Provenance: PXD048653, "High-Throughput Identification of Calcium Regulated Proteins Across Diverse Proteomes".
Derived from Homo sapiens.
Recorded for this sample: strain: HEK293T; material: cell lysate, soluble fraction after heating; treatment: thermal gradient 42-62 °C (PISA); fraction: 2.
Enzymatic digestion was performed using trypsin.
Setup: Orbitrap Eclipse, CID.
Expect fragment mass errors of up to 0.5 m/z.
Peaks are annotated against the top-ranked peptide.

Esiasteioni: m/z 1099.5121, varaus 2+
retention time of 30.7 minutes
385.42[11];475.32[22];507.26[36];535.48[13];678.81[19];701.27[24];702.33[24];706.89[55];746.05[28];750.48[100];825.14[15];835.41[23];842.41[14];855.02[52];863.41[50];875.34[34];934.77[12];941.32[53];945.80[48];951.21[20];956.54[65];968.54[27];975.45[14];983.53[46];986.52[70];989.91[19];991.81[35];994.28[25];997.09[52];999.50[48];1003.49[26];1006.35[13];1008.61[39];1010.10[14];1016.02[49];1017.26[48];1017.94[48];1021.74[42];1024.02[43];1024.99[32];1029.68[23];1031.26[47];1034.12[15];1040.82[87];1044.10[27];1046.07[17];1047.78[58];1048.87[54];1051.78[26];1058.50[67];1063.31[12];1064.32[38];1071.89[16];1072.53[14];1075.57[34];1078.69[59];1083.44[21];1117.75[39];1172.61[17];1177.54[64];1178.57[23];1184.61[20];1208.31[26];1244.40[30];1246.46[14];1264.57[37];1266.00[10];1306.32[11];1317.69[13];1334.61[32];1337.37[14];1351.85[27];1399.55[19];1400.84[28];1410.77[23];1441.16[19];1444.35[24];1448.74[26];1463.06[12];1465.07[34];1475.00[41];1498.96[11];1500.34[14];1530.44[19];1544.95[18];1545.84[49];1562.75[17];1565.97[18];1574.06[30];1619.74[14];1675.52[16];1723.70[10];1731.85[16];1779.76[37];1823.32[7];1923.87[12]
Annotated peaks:
475.32: y4
701.27: y6 +PE
1177.54: y10
1264.57: y11 +S
1448.74: y13 +LA
1562.75: y14 +N
507.26: b2 +(+304.21)-DS
750.48: b4 +EN
863.41: b5 +L
934.77: b6 +A
1021.74: b7 +S
1334.61: b10 +PSE
1723.70: b13 +YPE
975.45: y8-H2O
1003.49: b7-H2O
835.41: a5
1317.69: b10-NH3 or y12-H2O
1178.57: y10 13C
Likeliest peptide: (+304.21)-DSENLASPSEYPENGER
Reliability: 0.99
Formula: C85[13C]7H141N23[15N]2O37 | Error: +0.0 ppm | Cleavages seen: 9 of 16 | Measured neutral mass: 2197.010 Da